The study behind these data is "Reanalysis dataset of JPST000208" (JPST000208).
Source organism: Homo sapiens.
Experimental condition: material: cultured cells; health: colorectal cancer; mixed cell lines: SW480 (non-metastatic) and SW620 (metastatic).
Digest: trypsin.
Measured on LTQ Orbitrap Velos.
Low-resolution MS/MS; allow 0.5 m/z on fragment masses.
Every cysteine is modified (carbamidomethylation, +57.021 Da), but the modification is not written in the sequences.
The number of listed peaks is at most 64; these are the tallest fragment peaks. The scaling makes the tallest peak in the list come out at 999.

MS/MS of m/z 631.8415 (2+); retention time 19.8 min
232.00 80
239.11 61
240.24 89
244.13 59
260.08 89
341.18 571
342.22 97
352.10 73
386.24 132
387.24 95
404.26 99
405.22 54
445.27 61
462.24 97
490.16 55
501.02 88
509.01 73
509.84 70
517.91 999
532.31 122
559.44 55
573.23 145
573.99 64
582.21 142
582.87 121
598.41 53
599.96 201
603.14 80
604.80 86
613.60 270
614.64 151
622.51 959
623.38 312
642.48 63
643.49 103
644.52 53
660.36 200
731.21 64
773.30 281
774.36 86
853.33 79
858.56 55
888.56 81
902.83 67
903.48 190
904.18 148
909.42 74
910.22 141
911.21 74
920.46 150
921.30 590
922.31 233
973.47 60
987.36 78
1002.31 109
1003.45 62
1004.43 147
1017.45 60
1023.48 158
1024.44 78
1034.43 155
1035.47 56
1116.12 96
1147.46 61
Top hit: VENFIQKQEK (0.99)
Formula: C56H91N15O18 | Monoisotopic mass: 1261.6667 Da | Error: +1.4 ppm | Matched intensity: 42% | Backbone bonds with an ion: 8 of 9 | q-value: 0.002 | From protein: Phosphatidylinositol transfer protein beta isoform (PITPNB, P48739) | Position in protein: 209-218 | Organism: Homo sapiens | Neutral mass: 1261.668 Da | Order not fixed by the main ion series: E9-K10
Assignments: 404.26 [y3], 532.31 [y4], 660.36 [y5], 773.30 [y6], 920.46 [y7], 1034.43 [y8], 517.91 [y8²⁺], 582.21 [y9²⁺], 490.16 [b4], 603.14 [b5], 731.21 [b6], 987.36 [b8], 386.24 [y3-H2O], 903.48 [y7-NH3], 1017.45 [y8-NH3], 462.24 [a4], 622.51 [p-H2O²⁺], 774.36 [y6 13C], 1035.47 [y8 13C]